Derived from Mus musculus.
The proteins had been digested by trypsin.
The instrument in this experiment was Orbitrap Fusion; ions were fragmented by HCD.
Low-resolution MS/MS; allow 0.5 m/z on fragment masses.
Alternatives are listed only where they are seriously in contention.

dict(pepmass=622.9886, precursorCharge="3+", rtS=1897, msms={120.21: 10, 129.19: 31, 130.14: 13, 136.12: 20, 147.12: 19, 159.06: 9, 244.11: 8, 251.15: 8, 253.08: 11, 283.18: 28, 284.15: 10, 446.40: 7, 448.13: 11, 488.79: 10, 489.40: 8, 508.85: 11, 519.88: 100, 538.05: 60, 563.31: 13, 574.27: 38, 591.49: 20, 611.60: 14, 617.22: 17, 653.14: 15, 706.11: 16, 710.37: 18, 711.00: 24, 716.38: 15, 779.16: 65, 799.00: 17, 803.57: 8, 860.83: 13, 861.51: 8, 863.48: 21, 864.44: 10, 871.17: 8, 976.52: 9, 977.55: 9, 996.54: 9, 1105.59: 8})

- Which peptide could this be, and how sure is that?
  FYHDAKEIFGRIQDK
Posterior probability: 0.99

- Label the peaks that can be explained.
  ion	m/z
y1	147.12
y6	716.38
y7	863.48
y8	976.52
y8 2+	488.79
y9	1105.59
y11 2+	653.14
y12 2+	710.37
y13 2+	779.16
y13 3+	519.88
b3	448.13
b4	563.31
b7 2+	446.40
b13 2+	803.57
y1-H2O	129.19
y2-H2O	244.11
a2	283.18
y14 3+ or b14 3+	574.27
b14 2+ or y14 2+	860.83
Y immonium	136.12
y7 M+1	864.44

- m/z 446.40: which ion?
  m/z 446.40 is labelled b7 2+, which refers to the first 7 residues (FYHDAKE), charge 2+.